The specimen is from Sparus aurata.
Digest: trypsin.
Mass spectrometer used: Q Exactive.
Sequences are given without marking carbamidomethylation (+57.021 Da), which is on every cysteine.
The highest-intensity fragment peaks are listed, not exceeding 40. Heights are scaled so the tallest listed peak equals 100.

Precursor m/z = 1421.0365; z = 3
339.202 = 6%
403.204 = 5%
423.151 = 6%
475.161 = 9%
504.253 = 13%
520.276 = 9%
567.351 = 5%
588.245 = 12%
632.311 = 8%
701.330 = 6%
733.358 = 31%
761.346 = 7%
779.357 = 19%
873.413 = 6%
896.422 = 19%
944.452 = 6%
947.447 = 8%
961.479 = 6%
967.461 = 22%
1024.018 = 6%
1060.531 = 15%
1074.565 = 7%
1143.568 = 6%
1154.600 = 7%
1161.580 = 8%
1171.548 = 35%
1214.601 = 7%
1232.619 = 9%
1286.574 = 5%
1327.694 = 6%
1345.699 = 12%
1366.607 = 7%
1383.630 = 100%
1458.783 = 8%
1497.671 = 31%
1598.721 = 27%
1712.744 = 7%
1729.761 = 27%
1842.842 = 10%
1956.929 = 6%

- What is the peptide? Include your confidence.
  {"IATAYGSDPALTAILNNMDIFLLIMTNPDGFAYTQTNNR": "99%"}

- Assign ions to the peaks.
  339.20 = b4-H2O | 403.20 = y3 | 423.15 = YGSD internal | 475.16 = NNMD internal | 504.25 = y4 | 520.28 = b5 | 567.35 = PALTAI internal | 632.31 = y5 | 733.36 = y6 | 761.35 = b8-H2O | 779.36 = b8 | 896.42 = y7 | 947.45 = b10 | 967.46 = y8 | 1060.53 = b11 | 1143.57 = b12-H2O | 1161.58 = b12 | 1171.55 = y10 | 1214.60 = b13-H2O | 1232.62 = b13 | 1286.57 = y11 | 1327.69 = b14-H2O | 1345.70 = b14 | 1366.61 = y12-NH3 | 1383.63 = y12 | 1458.78 = b15 | 1497.67 = y13 | 1598.72 = y14 | 1712.74 = y15-NH3 | 1729.76 = y15 | 1842.84 = y16

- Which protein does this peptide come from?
  Carboxypeptidase A1 (CPA1, A0A671V097), residues 209 to 247.

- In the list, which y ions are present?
  y3, y4, y5, y6, y7, y8, y10, y11, y12, y13, y14, y15 and y16.

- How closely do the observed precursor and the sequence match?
  Compared with the calculated m/z (1421.0363), the error amounts to +0.1 ppm.